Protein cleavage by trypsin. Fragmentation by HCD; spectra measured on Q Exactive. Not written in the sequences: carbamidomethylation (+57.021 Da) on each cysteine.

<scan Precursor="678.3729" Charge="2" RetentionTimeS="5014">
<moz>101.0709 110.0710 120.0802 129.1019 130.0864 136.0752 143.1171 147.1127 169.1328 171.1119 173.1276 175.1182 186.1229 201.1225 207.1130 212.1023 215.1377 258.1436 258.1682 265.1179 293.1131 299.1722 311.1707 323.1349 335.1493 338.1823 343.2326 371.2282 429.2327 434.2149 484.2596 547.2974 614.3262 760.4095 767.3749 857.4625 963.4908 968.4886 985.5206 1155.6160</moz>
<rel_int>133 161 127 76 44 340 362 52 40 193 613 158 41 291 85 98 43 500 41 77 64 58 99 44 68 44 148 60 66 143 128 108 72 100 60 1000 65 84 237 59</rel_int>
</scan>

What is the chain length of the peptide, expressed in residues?
12 amino acid residues.

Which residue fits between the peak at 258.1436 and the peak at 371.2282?
Measured gap 113.0846 versus residue mass 113.0841: a match to leucine or isoleucine (L/I).

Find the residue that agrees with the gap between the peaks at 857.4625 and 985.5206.
Here the gap is 128.0581, a match for glutamine (Q) with its residue mass of 128.0586.

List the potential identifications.
SIGIQPNVIVCR (prob. 0.99)

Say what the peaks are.
imm Q at 101.07, int IG-28 at 143.12, int IG at 171.11, a2 at 173.13, y1 at 175.12, b2 at 201.12, int PN at 212.10, b3 at 258.14, int GIQ at 299.17, int PNV at 311.17, y2 at 335.15, a4 at 343.23, b4 at 371.23, y7^2+ at 429.23, y3 at 434.21, y4 at 547.30, y6 at 760.41, y7 at 857.46, y8-17 at 968.49, y8 at 985.52, y10 at 1155.62

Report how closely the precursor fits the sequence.
Calculated m/z: 678.3768; error: -5.8 ppm.

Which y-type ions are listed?
y1, y2, y3, y4, y6, y7, y8 and y10.

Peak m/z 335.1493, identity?
The peak at m/z 335.1493 belongs to y2, i.e. the last 2 residues (CR), charge 1+.

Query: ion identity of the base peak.
The peak at m/z 857.4625 comes from y7, that is, the last 7 residues (PNVIVCR), charge 1+.